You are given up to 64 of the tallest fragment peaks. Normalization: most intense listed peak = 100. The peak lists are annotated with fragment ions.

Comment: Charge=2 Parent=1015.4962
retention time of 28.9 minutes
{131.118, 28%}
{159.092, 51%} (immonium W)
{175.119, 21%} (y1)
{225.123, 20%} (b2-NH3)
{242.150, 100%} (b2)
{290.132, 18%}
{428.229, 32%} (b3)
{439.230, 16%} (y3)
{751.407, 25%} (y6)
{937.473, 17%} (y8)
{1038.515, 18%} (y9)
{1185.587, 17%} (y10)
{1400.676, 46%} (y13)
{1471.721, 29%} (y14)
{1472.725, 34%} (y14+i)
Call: LQWMAGGTFTGEALQYTR
Conf.: firm, 99%
Other possibilities: none
Molecular formula: C91H136N24O27S
Monoisotopic mass: 2028.9727 Da
Error: +2.5 ppm
Matched intensity: 90%
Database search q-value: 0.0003
Protein match: Collagen alpha-1(VI) chain (Col6a1, Q04857)
Protein positions: 693-710
Taxon: Mus musculus

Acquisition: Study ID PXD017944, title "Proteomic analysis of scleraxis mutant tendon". Sample organism: Mus musculus. Protein cleavage by trypsin. Measured on Q Exactive.